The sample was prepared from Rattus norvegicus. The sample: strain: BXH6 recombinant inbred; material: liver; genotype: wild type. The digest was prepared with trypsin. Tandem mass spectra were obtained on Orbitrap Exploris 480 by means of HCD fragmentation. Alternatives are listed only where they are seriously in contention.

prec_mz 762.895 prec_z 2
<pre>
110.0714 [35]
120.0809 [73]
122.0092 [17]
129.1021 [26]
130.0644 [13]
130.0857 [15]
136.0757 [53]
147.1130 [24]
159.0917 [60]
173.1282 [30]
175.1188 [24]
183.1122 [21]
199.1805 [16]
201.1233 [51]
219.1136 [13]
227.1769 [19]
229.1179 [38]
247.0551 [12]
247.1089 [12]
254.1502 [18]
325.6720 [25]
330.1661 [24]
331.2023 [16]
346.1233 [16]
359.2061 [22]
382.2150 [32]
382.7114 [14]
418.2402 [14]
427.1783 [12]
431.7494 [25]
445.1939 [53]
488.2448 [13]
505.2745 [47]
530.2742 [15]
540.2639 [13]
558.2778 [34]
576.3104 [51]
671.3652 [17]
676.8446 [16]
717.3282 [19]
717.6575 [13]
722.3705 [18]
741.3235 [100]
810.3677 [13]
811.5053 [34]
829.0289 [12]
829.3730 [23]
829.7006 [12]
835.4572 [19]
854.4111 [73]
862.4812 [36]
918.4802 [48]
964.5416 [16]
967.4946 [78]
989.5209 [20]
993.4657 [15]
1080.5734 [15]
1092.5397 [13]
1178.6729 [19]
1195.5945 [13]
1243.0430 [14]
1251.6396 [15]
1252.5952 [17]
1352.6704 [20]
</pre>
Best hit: LDTDILLGSTC[Methylthio]SLK [probable, 90%]
Mods: methylthio (MMTS) blocking on C11
Monoisotopic mass: 1523.7575 Da
Explained intensity: 34%
Protein match: Glycerol-3-phosphate phosphatase (Pgp, D3ZDK7)
Protein's organism: Rattus norvegicus
Residues the ladder does not order: L1-D2, G8-L13
Fragment annotation: 129.10: y1-H2O | 130.09: y1-NH3 | 147.11: y1 | 201.12: a2 | 229.12: b2 | 330.17: b3 | 427.18: b4-H2O | 445.19: b4 | 540.26: b5-H2O | 558.28: b5 | 671.37: b6 | 741.32: y7 | 854.41: y8 | 967.49: y9 | 1080.57: y10 | 1195.59: y11